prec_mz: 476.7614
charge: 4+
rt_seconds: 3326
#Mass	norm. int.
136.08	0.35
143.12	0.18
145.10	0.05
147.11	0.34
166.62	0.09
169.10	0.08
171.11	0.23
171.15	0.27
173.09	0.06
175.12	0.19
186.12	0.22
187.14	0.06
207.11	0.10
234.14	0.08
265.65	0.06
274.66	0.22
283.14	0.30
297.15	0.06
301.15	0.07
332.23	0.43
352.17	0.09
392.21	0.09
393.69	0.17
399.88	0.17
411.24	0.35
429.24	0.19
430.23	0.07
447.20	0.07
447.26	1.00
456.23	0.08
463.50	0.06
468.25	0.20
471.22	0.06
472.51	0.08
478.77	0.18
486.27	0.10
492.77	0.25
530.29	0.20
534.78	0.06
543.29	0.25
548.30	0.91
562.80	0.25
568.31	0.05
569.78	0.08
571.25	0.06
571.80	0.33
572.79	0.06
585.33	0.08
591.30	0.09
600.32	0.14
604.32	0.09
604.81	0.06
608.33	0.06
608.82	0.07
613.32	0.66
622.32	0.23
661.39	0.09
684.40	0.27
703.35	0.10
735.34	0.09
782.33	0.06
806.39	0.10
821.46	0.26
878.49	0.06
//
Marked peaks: y1 +K (147.11), y3 +GK (332.23), y3++ (166.62), y4 +N[Deamidated] (447.26), y5 +T (548.30), y5++ (274.66), y6 +L (661.39), b2 +KG (186.12), b5 +QTA (486.27), b6 +V (585.33), b7 +V (684.40), b8 +H (821.46), b8++ (411.24), b9++ +Y (492.77), b10++ +T (543.29), b11++ +G (571.80), b12++ +T (622.32), y4-H2O (429.24), y4-NH3 (430.23), y5-H2O (530.29), y5-H2O++ (265.65), b2-NH3 (169.10), b3-NH3 (297.15), b5-H2O (468.25), b6-NH3 (568.31), b10-NH3++ (534.78), b11-H2O++ (562.80), b12-H2O++ (613.32), precursor-NH3++++ (472.51), internal AV-CO (143.12), internal TA-CO (145.10), internal AV (171.11), internal TA (173.09), imm(Y) (136.08)
Leading candidate: KGQTAVVHYTGTLTN[Deamidated]GKK, highly likely
Elemental formula: C83H138N24O27 | Calculated mass: 1903.0163 Da | Error: +0.1 ppm | Explained intensity: 72% | Backbone bonds with an ion: 13 of 17 | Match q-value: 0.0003 | Source protein: peptidylprolyl isomerase (TRIADDRAFT_50462, B3S1U6) | Protein positions: 21-38 | Observed mass: 1903.016 Da

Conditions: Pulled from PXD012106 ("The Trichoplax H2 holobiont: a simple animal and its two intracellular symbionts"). The analysed material came from Trichoplax sp. H2. Conditions of this sample: material: whole animals. The digesting enzyme was trypsin. Tandem mass spectra were obtained on Q Exactive by means of HCD fragmentation.